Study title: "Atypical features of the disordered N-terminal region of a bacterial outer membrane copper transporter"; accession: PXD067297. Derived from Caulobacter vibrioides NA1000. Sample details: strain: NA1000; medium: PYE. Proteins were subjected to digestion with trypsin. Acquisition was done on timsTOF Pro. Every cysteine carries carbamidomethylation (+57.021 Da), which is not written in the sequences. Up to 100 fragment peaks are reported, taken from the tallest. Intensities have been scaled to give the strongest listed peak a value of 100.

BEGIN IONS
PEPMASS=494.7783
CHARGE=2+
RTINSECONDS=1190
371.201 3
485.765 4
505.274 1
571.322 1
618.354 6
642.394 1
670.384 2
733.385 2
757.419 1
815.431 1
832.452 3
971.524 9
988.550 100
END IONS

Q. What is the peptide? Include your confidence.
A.
* RVDLSVSGR, 99%

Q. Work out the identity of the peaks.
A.
371.201 → b3
505.274 → y5
571.322 → b5
618.354 → y6
642.394 → a6
670.384 → b6
733.385 → y7
757.419 → b7
815.431 → y8-NH3
832.452 → y8
988.550 → parent

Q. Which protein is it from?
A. TonB-dependent outer membrane receptor (CCNA_01155, A0A0H3C8S1), residues 610 to 618.

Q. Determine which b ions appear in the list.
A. b3, b5, b6 and b7.